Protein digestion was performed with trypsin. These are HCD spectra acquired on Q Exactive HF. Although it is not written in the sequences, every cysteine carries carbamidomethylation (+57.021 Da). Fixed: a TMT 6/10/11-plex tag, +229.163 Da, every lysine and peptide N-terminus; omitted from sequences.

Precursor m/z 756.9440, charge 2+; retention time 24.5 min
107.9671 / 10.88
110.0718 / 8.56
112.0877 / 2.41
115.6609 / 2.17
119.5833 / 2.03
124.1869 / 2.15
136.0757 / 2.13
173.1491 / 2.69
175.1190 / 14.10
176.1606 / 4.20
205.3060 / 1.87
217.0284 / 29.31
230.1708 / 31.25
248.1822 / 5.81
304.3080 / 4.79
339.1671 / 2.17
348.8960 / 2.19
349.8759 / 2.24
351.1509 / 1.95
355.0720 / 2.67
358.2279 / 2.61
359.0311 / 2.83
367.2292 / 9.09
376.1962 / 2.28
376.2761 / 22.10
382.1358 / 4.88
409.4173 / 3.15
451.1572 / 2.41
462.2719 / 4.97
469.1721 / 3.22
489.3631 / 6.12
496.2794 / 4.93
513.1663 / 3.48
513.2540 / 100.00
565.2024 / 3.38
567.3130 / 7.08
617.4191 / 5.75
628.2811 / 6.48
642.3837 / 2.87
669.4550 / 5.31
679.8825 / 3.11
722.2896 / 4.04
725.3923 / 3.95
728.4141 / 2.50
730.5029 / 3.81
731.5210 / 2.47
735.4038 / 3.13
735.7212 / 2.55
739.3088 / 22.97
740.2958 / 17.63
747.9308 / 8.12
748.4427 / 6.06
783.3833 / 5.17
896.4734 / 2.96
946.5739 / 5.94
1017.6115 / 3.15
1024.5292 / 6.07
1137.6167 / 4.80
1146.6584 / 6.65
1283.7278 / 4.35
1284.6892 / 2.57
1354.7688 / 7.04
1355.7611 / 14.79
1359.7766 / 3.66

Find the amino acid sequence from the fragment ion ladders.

Neutral mass 1511.873 Da (precursor m/z 756.9440, 2+).

Start at 19.018 (water plus a proton) and follow the y series from the C-terminus:
y1 376.2761: +357.2583 = K(+229.16)
y2 489.3631: +113.0870 = L/I
y3 617.4191: +128.0560 = Q
y4 730.5029: +113.0838 = L/I
y6 946.5739: +216.0710 = a gap that could be D + T, or E + S
y7 1017.6115: +71.0376 = A
y8 1146.6584: +129.0469 = E
MH+ exceeds the last y ion by 366.22, corresponding to H with the terminal +229.16

b ions: N-terminus first, starting mass one proton (1.007):
b1 367.2292: +366.2219 = H with the terminal +229.16
b2 496.2794: +129.0502 = E
b3 567.3130: +71.0336 = A
b5 783.3833: +216.0703 = a gap that could be D + T, or E + S
b6 896.4734: +113.0901 = L/I
b7 1024.5292: +128.0558 = Q
b8 1137.6167: +113.0875 = L/I
Difference between MH+ less water and the last b ion: 357.25 = K(+229.16)

Together the steps give HEA[216.0703]LQLK, with each open stretch written as its mass. Leu and Ile weigh the same, so both are written L.

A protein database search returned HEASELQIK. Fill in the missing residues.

Gap 216.0703 -> SE (216.075)
The whole peptide comes to 1511.871 Da, against 1511.873 measured.

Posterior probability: 0.99
Peak annotations: 110.07 immonium H, 230.17 whole tag, 367.23 b1, 376.28 y1, 489.36 y2, 496.28 b2, 567.31 b3, 617.42 y3, 730.50 y4, 747.93 prec-H2O++, 748.44 prec-NH3++, 783.38 b5, 896.47 b6, 946.57 y6, 1017.61 y7, 1024.53 b7, 1137.62 b8, 1146.66 y8